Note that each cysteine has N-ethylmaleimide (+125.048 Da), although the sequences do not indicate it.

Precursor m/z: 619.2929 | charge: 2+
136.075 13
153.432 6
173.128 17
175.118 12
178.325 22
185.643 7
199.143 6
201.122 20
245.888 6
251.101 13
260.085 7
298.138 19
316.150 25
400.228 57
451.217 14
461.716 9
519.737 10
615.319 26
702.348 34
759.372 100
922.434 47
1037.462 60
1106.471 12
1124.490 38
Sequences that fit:
- LSDYGSSQPQR: 0.99
Theoretical neutral mass: 1236.5735 Da; Error: -1.8 ppm; Intensity explained: 84%; Backbone bonds with an ion: 8 of 10; Neutral mass: 1236.571 Da; Peptide ends: one end was not made by the enzyme; Order not shown by the fragments: S7-Q8, P9-Q10
Matched peaks: 136.075 immonium Y; 173.128 a2; 175.118 y1; 201.122 b2; 298.138 b3-H2O; 316.150 b3; 400.228 y3; 461.716 y8^2; 615.319 y5; 702.348 y6; 759.372 y7; 922.434 y8; 1037.462 y9; 1106.471 y10-H2O; 1124.490 y10

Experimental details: Organisms in this study: Yarrowia lipolytica and Rhodotorula toruloides. Proteins were digested with trypsin. The technique used to fragment the peptides was HCD.